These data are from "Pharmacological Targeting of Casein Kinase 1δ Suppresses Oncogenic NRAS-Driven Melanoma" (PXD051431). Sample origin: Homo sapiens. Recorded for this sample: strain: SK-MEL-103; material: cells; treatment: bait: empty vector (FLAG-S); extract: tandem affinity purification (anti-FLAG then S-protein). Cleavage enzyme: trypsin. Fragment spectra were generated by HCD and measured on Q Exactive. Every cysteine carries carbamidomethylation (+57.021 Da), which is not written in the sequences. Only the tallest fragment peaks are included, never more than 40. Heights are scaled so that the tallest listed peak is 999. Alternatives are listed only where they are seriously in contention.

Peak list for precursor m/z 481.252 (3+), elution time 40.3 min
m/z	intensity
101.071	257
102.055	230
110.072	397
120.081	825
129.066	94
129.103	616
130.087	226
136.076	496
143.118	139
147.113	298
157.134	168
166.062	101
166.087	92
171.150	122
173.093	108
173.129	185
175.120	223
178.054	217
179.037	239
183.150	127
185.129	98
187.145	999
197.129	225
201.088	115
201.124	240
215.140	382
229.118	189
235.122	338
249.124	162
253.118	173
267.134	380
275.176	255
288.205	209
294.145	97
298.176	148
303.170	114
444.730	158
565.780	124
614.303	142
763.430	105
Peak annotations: 102.055 Imm-E; 110.072 Imm-H; 129.103 y1-H2O; 130.087 y1-NH3; 147.113 y1; 173.093 y3-NH3²⁺; 187.145 a2; 197.129 b2-H2O; 215.140 b2; 565.780 y9²⁺; 614.303 y10²⁺
Possible identities: {"TLPHEILEM(+15.99)TNK": "weak, 50%"}